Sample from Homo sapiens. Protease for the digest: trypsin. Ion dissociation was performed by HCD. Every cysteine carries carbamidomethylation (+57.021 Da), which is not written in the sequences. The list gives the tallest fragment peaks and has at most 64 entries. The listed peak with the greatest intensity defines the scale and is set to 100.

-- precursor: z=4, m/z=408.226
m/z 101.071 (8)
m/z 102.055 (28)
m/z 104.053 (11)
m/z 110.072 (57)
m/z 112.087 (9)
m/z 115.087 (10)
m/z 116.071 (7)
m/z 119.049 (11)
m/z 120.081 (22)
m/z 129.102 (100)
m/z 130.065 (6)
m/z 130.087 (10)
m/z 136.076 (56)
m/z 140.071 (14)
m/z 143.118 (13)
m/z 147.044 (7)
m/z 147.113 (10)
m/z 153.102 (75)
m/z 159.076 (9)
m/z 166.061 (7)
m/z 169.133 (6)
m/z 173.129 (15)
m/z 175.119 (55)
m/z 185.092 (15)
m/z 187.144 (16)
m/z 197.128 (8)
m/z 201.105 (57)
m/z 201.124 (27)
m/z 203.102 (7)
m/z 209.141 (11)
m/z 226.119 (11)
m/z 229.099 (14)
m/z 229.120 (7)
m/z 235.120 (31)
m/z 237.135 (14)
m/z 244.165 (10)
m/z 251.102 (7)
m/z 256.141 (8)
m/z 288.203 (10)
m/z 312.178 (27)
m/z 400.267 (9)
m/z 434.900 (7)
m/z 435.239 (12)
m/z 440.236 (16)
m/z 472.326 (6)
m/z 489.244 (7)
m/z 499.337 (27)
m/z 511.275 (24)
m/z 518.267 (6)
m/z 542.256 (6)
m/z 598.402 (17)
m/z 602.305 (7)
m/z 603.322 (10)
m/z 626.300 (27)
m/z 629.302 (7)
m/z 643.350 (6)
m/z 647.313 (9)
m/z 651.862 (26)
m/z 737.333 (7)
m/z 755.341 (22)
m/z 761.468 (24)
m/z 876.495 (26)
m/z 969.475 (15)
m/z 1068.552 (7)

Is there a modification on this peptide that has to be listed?
No, there is none to report.

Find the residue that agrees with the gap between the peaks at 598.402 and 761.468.
Spacing 163.066 -> tyrosine (Y), residue mass 163.063.

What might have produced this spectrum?
VPMPSNKDYVVRPK [confident]

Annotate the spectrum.
147.11 [y1] | 244.17 [y2] | 400.27 [y3] | 499.34 [y4] | 598.40 [y5] | 761.47 [y6] | 876.50 [y7] | 651.86 [y11²⁺] | 197.13 [b2] | 626.30 [b6] | 129.10 [y1-H2O] | 130.09 [y1-NH3] | 643.35 [y11-NH3²⁺] | 169.13 [a2] | 542.26 [int PSNKD] | 104.05 [Imm-M] | 112.09 [Imm-R-NH3] | 136.08 [Imm-Y]

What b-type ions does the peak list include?
b2 and b6.

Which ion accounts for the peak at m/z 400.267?
m/z 400.267 is identified as y3, representing the last 3 residues (RPK), charge 1+.

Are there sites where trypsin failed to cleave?
It contains 1, located after K7.

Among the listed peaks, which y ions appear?
y1, y2, y3, y4, y5, y6, y7 and y11.